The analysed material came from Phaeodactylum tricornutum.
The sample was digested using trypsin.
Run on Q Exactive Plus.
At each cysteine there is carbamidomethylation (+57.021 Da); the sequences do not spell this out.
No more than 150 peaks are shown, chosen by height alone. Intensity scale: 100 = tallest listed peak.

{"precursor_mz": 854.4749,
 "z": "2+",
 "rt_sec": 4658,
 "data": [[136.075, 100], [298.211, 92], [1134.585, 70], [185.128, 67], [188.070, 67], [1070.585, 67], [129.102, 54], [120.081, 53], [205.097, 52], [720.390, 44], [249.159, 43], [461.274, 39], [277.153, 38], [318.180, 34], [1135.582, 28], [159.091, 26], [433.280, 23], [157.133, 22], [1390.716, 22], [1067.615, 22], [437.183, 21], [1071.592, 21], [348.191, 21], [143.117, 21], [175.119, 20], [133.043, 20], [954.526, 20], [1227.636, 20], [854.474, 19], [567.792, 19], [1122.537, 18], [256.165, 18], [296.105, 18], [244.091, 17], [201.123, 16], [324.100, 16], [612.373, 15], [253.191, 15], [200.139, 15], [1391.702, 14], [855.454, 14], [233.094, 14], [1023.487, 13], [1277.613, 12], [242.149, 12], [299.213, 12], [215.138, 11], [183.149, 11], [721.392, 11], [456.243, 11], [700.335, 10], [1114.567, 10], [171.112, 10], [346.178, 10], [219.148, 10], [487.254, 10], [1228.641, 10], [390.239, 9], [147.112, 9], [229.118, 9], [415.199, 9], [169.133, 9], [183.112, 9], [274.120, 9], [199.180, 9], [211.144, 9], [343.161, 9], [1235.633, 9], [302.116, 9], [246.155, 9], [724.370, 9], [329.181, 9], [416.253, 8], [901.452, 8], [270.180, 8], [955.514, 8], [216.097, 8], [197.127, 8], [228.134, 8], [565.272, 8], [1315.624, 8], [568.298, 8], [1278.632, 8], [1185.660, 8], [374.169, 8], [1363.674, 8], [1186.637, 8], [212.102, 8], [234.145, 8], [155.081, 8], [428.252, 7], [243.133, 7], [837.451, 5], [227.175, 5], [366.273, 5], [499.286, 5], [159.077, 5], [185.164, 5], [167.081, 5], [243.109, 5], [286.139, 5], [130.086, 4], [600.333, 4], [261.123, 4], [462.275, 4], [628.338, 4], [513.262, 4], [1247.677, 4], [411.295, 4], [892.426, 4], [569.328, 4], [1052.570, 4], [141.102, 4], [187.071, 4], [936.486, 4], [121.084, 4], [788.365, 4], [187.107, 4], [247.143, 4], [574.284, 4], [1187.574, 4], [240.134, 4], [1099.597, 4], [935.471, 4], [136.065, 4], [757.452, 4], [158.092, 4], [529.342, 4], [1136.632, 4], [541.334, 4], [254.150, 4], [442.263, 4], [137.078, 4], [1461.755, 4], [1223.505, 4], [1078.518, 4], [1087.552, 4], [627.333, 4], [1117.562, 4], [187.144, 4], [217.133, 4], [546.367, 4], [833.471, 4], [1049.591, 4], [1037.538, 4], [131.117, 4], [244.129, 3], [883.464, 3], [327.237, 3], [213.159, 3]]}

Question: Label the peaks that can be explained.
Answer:
120.08 → imm. F
121.08 → imm. F isotope
129.10 → y1-H2O
130.09 → y1-NH3
136.08 → imm. Y
137.08 → imm. Y isotope
147.11 → y1
157.13 → a2
185.13 → b2
234.15 → y2
298.21 → b3
299.21 → b3 isotope
302.12 → int(PGM(+15.99))
374.17 → int(PFE)
390.24 → int(LLY)
415.20 → int(IPGM(+15.99))
433.28 → a4
461.27 → b4
462.28 → b4 isotope
487.25 → int(LPFE)
567.79 → y10++
568.30 → y10++ isotope
574.28 → int(PFELS)
720.39 → y6
721.39 → y6 isotope
833.47 → y7
854.47 → precursor++
1037.54 → y9
1070.59 → y10-CH4SO
1071.59 → y10-CH4SO isotope
1117.56 → y10-NH3
1134.59 → y10
1135.58 → y10 isotope
1247.68 → y11

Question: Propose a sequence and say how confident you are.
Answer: ALLYIPGM(+15.99)LPFELSK (99%)
Apparently also in the isolation window: AKELGIGGEVLCYIW (2+, m/z 854.44): b2 200.14, y1 205.10, y2 318.18, b3 329.18, b4 442.26, b5 499.29, b6 612.37, b9 855.45, b10 954.53, b12 1227.64